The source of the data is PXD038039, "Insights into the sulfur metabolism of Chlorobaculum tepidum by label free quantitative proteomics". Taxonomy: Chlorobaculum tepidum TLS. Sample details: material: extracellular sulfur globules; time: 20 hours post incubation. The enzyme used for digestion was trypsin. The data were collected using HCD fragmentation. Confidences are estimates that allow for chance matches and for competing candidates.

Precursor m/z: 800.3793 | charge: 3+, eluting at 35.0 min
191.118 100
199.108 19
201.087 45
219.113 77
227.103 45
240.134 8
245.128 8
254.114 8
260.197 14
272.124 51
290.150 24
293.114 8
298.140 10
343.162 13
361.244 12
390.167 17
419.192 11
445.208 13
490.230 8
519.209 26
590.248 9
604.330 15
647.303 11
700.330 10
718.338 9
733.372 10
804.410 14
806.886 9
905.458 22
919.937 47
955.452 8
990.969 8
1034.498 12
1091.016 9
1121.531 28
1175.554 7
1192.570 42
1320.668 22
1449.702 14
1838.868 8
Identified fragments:
260.197 y2
361.244 y3
604.330 y5
733.372 y6
804.410 y7
905.458 y8
1034.498 y9
1121.531 y10
1192.570 y11
1320.668 y12
1449.702 y13
806.886 y14++
1838.868 y16
919.937 y16++
955.452 y17++
990.969 y18++
1091.016 y20++
219.113 b2
290.150 b3
419.192 b4
490.230 b5
191.118 a2
199.108 internal PE-CO
201.087 internal AE
227.103 internal PE
240.134 internal AAP
254.114 internal AEA-H2O
272.124 internal AEA
293.114 internal EY
298.140 internal APE
343.162 internal AEAA
390.167 internal PEY
519.209 internal PEYE
647.303 internal PEYEK
718.338 internal PEYEKA
Peptide call: AFAEAAPEYEKASETAENETLK 99%
Mods: none; Calculated mass: 2398.1176 Da; Precursor error: -0.6 ppm; Explained intensity: 94%; Backbone bonds with an ion: 17 of 21; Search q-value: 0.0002; Organism: Chlorobaculum tepidum